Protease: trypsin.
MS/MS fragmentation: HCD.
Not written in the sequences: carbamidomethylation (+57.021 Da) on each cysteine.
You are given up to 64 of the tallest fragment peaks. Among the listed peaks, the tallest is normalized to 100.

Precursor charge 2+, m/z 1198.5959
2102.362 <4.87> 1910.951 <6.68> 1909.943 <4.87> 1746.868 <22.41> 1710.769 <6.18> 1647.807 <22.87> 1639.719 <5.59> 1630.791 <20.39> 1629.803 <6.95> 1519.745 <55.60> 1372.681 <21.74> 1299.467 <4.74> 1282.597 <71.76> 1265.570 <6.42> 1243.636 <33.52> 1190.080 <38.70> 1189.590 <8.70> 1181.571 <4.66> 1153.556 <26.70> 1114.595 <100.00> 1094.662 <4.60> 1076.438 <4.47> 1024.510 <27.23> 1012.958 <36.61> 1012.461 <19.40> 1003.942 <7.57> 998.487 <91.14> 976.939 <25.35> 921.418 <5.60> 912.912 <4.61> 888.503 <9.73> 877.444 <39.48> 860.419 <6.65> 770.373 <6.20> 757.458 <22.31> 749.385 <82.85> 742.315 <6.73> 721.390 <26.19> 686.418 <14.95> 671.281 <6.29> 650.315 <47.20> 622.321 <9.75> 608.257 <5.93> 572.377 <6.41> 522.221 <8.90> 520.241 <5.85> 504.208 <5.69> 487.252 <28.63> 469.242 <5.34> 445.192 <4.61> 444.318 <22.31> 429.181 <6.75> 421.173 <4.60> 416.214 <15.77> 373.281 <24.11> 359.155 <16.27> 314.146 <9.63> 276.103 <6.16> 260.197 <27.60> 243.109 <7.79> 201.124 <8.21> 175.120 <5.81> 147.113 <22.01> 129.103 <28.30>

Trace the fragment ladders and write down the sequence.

For precursor m/z 1198.5959 and charge 2+: neutral mass 2395.177 Da.

y series, C-terminal residue first, counted from water plus a proton (19.018):
y1 147.113: +128.095 = K
y2 260.197: +113.084 = L/I
y3 373.281: +113.084 = L/I
y4 444.318: +71.037 = A
y5 572.377: +128.059 = Q
y6 686.418: +114.041 = N
y7 757.458: +71.040 = A
y8 888.503: +131.045 = M
y10 1114.595: +226.092 = a gap that could be E + P
y11 1243.636: +129.041 = E
y12 1372.681: +129.045 = E
y13 1519.745: +147.064 = F
y14 1647.807: +128.062 = Q
y15 1746.868: +99.061 = V
y16 1909.943: +163.075 = Y
What is left from the last y ion to MH+: 486.24 = a stretch of undetermined residues

b ions read from the N-terminal end; the starting point is a proton (1.007):
b? 416.214: +415.207 = a stretch of undetermined residues
b? 487.252: +71.038 = A
b? 650.315: +163.063 = Y
b? 749.385: +99.070 = V
b? 877.444: +128.059 = Q
b? 1024.510: +147.066 = F
b? 1153.556: +129.046 = E
b? 1282.597: +129.041 = E
b? 1639.719: +357.122 = a stretch of undetermined residues
b? 1710.769: +71.050 = A

The steps fix [415.207]AYVQFEE[226.092]MANQALLK, where a mass stands for residues that they leave open. Read L as L or I.

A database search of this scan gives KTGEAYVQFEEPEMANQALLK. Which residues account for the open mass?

Gap 415.207 -> KTGE (415.207)
Gap 226.092 -> PE (226.095)
Whole peptide: calculated 2395.173 Da, measured 2395.177.

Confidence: firm, 99%
Peak labels: [(147.113, "y1 +K"), (260.197, "y2 +L"), (373.281, "y3 +L"), (444.318, "y4 +A"), (572.377, "y5 +Q"), (686.418, "y6 +N"), (757.458, "y7 +A"), (888.503, "y8 +M"), (1114.595, "y10 +PE"), (1243.636, "y11 +E"), (622.321, "y11^2+"), (1372.681, "y12 +E"), (1519.745, "y13 +F"), (1647.807, "y14 +Q"), (1746.868, "y15 +V"), (1909.943, "y16 +Y"), (416.214, "b4"), (487.252, "b5 +A"), (650.315, "b6 +Y"), (749.385, "b7 +V"), (877.444, "b8 +Q"), (1024.510, "b9 +F"), (1153.556, "b10 +E"), (1282.597, "b11 +E"), (1639.719, "b14 +PEM"), (1710.769, "b15 +A"), (912.912, "b16^2+ +N"), (976.939, "b17^2+ +Q"), (1012.461, "b18^2+ +A"), (129.103, "y1-H2O"), (1629.803, "y14-H2O"), (1630.791, "y14-NH3"), (469.242, "b5-H2O"), (860.419, "b8-NH3"), (1265.570, "b11-NH3"), (1003.942, "b18-NH3^2+"), (721.390, "a7"), (1189.590, "precursor-H2O^2+"), (1190.080, "precursor-NH3^2+"), (243.109, "int NQ"), (314.146, "int ANQ"), (359.155, "int TGEA"), (421.173, "int GEAY"), (429.181, "int PEMA"), (671.281, "int PEMANQ"), (1012.958, "b18^2+ M+1"), (1910.951, "y16 M+1")]